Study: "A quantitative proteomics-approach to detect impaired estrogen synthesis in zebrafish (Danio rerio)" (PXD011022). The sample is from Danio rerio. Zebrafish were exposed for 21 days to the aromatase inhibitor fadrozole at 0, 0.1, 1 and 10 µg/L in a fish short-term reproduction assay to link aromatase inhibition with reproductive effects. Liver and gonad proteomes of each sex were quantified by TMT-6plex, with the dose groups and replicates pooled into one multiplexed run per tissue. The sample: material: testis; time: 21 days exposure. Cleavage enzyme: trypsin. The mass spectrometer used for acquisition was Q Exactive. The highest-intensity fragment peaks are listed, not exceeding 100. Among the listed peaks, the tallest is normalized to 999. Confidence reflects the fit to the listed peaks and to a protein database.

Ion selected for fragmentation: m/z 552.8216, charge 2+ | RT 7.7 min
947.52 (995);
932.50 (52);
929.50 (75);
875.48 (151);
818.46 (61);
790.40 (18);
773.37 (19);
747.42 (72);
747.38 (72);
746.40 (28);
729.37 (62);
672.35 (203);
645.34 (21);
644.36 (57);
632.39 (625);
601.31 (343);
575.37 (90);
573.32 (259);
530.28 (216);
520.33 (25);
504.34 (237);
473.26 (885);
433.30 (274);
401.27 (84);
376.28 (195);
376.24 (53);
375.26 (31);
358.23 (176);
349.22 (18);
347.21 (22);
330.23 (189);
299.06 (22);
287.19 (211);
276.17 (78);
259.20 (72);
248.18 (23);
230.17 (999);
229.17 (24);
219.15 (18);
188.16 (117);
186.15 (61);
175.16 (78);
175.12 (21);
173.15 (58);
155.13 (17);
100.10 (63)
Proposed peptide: [+229.1629]-GADGAAGK[+229.1629] 0.99
Formula: C41[13C]8H83N11[15N]2O15
Explained intensity: 70%
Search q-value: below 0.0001
Protein: Chihuahua (col1a1a, Q6U1J5)
Protein positions: 736-743
Residues whose order the peaks leave open: none
Peak identities: 376.28 = y1, 433.30 = y2, 504.34 = y3, 575.37 = y4, 632.39 = y5, 747.42 = y6, 818.46 = y7, 287.19 = b1, 358.23 = b2, 473.26 = b3, 530.28 = b4, 601.31 = b5, 672.35 = b6, 729.37 = b7, 259.20 = a1, 330.23 = a2, 573.32 = a5, 644.36 = a6, 230.17 = cleaved tag